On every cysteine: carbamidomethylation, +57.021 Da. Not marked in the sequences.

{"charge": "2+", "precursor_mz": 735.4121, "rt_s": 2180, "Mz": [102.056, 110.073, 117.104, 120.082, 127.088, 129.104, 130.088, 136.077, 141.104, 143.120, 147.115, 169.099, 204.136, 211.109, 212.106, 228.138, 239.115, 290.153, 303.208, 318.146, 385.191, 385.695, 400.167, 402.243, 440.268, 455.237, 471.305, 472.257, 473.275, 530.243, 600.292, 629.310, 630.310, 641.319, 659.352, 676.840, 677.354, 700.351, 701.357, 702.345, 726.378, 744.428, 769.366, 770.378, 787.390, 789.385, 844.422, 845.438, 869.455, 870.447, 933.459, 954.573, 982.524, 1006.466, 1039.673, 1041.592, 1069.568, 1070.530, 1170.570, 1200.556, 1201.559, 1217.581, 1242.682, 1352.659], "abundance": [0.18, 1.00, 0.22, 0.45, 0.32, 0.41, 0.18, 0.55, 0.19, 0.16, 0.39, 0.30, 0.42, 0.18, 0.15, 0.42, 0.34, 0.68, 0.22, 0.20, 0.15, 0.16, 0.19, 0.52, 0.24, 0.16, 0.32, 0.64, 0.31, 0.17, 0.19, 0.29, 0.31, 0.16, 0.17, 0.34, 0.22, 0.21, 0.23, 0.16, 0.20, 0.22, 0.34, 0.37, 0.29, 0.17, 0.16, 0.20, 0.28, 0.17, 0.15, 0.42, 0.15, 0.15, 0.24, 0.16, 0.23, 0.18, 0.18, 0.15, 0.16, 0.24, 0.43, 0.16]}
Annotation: 147.115 (y1 +K), 204.136 (y2 +G), 402.243 (y4 +PT), 473.275 (y5 +A), 744.428 (y8 +SAL), 954.573 (y10 +PI), 1041.592 (y11 +S), 1242.682 (y13 +SN), 228.138 (b2 +VQ), 726.378 (b7), 129.104 (y1-H2O), 130.088 (y1-NH3), 677.354 (y14-NH3++), 211.109 (b2-NH3)
Assignment: VQSNSPISALAPTGK
Match confidence: very high
Mods: none
Elemental formula: C63H108N18O22
Cleavages seen: 8 of 14
Species: Homo sapiens

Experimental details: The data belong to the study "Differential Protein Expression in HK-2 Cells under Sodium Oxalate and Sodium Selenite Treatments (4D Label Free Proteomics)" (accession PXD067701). Source species: Homo sapiens. Sample details: strain: HK-2; material: cells; treatment: sodium oxalate. For digestion, trypsin was used. The instrument was Q Exactive, and the fragmentation method was HCD.